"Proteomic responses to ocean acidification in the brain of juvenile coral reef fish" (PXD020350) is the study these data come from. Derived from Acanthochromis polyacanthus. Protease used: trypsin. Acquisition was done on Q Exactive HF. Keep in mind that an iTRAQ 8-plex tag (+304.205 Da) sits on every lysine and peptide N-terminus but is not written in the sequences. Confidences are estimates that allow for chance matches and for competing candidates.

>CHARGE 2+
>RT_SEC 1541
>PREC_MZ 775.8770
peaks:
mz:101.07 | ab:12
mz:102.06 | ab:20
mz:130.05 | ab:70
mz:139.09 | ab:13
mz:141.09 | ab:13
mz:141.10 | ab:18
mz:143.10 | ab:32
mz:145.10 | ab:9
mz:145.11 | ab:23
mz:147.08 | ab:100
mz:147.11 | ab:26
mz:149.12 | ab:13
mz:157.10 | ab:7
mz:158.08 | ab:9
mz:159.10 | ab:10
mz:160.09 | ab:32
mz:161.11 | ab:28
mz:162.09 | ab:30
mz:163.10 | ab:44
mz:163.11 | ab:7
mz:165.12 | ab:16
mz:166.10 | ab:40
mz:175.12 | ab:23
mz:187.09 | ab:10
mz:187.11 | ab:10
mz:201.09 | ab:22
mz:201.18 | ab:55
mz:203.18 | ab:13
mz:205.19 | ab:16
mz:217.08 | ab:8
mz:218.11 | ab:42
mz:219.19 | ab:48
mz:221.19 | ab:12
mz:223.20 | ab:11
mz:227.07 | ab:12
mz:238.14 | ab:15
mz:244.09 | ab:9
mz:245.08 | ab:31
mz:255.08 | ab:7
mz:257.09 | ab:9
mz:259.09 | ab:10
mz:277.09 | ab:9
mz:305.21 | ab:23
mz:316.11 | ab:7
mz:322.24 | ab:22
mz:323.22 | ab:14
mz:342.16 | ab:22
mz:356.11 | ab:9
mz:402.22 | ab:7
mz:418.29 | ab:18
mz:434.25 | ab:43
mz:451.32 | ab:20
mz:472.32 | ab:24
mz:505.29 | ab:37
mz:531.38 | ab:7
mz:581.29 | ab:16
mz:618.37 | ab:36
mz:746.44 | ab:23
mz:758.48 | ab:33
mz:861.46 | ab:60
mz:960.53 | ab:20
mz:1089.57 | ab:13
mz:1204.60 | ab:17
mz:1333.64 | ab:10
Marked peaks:
mz,ion
147.08,y1
218.11,y2
434.25,b1
505.29,b2
618.37,b3
746.44,b4
861.46,b5
960.53,b6
1089.57,b7
1204.60,b8
1333.64,b9
130.05,y1-NH3
201.09,y2-NH3
316.11,int DEA
101.07,Imm-Q
102.06,Imm-E
305.21,cleaved tag
First choice: EALQDVEDEAQ - near certain
Modifications: only the fixed ones
Chemical formula: C57[13C]7H103N16[15N]O27
Theoretical neutral mass: 1549.7415 Da
Share of listed intensity explained: 39%
Bonds covered: 10 of 10
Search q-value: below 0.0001
Protein: 14-3-3 protein epsilon (YWHAE, A0A3Q1F165)
Residues: 251-261
Taxon: Acanthochromis polyacanthus
Measured neutral mass: 1549.739 Da